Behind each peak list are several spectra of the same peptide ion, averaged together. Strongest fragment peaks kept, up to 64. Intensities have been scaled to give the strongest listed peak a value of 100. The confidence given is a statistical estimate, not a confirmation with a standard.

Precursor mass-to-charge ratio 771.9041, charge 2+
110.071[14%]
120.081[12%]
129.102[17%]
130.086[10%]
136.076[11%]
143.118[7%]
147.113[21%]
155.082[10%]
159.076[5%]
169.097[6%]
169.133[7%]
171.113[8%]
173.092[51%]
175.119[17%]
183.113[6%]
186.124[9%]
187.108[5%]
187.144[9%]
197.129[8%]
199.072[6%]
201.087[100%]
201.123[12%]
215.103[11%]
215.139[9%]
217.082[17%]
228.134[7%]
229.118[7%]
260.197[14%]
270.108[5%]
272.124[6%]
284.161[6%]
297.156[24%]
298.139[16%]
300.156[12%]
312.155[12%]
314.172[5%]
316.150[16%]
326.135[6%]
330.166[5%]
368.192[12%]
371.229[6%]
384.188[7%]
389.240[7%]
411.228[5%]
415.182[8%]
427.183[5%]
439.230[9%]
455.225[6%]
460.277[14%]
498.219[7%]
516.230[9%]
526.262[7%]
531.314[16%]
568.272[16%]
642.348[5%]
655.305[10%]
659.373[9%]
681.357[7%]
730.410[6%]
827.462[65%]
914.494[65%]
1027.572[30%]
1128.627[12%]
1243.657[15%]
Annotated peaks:
mz,ion
147.113,y1
260.197,y2
389.240,y3
460.277,y4
531.314,y5
659.373,y6
730.410,y7
827.462,y8
914.494,y9
1027.572,y10
1128.627,y11
1243.657,y12
201.087,b2
300.156,b3
415.182,b4
516.230,b5
129.102,y1-H2O
130.086,y1-NH3
371.229,y3-H2O
642.348,y6-NH3
498.219,b5-H2O
173.092,a2
169.097,PA internal
183.113,LS-H2O internal
187.108,VD-CO internal
187.144,TL-CO internal
197.129,TL-H2O internal
199.072,DT-H2O internal
201.123,LS internal
215.103,VD internal
215.139,TL internal
217.082,DT internal
229.118,EV internal
272.124,AAE internal
297.156,PAQ internal
298.139,VDT-H2O internal
312.155,DTL-H2O internal
314.172,AEL internal
316.150,VDT internal
330.166,DTL internal
368.192,PAQA internal
384.188,SPAQ internal
439.230,PAQAA internal
568.272,PAQAAE internal
Potential peptides:
1. AEVDTLSPAQAAELK (0.99)
Formula: C66H111N17O25; Calculated monoisotopic mass: 1541.7937 Da; Intensity explained: 81%; Bond coverage: 13 of 14; Order not shown by the fragments: A1-E2

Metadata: The sample was sourced from Escherichia coli. Dissociation method: HCD.